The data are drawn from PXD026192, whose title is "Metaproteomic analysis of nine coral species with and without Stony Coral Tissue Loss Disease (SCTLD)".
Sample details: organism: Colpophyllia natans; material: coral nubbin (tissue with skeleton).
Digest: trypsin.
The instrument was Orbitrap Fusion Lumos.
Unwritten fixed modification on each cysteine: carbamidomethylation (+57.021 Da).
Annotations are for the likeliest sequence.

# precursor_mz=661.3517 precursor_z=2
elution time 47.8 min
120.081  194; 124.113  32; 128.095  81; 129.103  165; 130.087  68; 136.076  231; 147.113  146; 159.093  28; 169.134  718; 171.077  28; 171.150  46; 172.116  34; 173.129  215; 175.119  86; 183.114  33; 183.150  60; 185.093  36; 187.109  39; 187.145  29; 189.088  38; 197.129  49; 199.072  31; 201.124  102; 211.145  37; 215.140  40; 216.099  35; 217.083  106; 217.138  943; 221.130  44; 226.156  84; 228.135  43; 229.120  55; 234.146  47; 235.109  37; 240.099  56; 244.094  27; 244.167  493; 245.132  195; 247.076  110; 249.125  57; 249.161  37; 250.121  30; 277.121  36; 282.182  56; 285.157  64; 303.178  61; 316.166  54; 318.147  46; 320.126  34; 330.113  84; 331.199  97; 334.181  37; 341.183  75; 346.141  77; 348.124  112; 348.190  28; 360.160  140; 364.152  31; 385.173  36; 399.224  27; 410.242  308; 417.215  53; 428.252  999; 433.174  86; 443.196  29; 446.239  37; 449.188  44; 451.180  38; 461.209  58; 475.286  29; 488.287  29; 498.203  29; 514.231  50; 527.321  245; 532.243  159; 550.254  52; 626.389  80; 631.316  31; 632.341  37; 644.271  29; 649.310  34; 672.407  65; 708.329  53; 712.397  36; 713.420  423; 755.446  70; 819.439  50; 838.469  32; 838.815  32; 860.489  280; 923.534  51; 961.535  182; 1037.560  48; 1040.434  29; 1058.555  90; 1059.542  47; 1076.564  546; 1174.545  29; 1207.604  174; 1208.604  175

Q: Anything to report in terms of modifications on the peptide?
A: Yes, record oxidation on M2.

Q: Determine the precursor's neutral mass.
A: Result 1320.689 Da; calc: (m/z − 1.00728) × 2.

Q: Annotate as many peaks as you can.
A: 147.11 [y1] | 244.17 [y2] | 331.20 [y3] | 428.25 [y4] | 527.32 [y5] | 626.39 [y6] | 713.42 [y7] | 860.49 [y8] | 1208.60 [y11] | 129.10 [y1-H2O] | 130.09 [y1-NH3] | 226.16 [y2-H2O] | 410.24 [y4-H2O] | 197.13 [b2-CH4SO] | 120.08 [immonium F]

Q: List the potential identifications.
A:
1. IM[+15.9949]NSFSVVPSPK (prob. 85%)